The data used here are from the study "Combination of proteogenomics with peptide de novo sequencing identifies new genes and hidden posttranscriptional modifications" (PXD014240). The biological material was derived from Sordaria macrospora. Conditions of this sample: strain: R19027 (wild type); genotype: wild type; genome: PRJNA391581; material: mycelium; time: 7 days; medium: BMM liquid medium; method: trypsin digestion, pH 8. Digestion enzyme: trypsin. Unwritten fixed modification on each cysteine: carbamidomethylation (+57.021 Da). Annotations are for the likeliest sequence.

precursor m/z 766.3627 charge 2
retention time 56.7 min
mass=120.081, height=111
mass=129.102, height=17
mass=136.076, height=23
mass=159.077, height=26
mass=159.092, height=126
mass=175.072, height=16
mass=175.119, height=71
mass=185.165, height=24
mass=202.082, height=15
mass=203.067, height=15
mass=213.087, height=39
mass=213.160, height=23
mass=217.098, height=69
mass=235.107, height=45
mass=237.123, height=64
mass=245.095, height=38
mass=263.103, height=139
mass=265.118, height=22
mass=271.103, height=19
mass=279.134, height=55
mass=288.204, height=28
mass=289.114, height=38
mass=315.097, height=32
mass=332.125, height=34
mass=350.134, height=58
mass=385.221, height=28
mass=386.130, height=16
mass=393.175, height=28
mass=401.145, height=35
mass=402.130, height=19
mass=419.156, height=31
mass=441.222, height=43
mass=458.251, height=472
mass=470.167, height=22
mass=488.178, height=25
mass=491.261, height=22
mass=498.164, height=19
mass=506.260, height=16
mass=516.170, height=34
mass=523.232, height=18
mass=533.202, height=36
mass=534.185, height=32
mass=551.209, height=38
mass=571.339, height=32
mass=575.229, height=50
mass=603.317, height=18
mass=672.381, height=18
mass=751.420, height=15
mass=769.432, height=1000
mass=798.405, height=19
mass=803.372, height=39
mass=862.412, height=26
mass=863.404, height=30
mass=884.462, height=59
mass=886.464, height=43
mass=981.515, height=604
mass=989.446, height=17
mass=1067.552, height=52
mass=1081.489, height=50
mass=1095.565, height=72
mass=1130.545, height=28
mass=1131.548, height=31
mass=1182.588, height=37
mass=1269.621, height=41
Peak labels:
- 120.081: Imm-F
- 159.092: Imm-W
- 175.072: int(SS)
- 175.119: y1
- 202.082: int(SN)
- 203.067: int(DS)
- 213.087: int(PD)
- 235.107: a2
- 245.095: b2-18
- 263.103: b2
- 271.103: int(SSN-18)
- 289.114: int(SSN)
- 332.125: b3-18
- 350.134: b3
- 385.221: y6^2+
- 419.156: b4-18
- 441.222: y3-17
- 458.251: y3
- 491.261: y8^2+
- 533.202: b5-18
- 534.185: b5-17
- 551.209: b5
- 571.339: y4
- 672.381: y5
- 751.420: y6-18
- 769.432: y6
- 884.462: y7
- 981.515: y8
- 1095.565: y9
- 1182.588: y10
- 1269.621: y11
Top candidate: FDSSNPDPTIPWR
Confidence: secure
Alternative assignments: none
Molecular formula: C69H98N18O22
Calculated monoisotopic mass: 1530.7103 Da
Bonds covered: 10 of 12
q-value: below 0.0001
Source protein: Phosphoinositide phospholipase C (SMACR_05273, A0A8S8ZZP8)
Position in protein: 447-459
Species: Sordaria macrospora
Order not fixed by the main ion series: F1-D2, P11-W12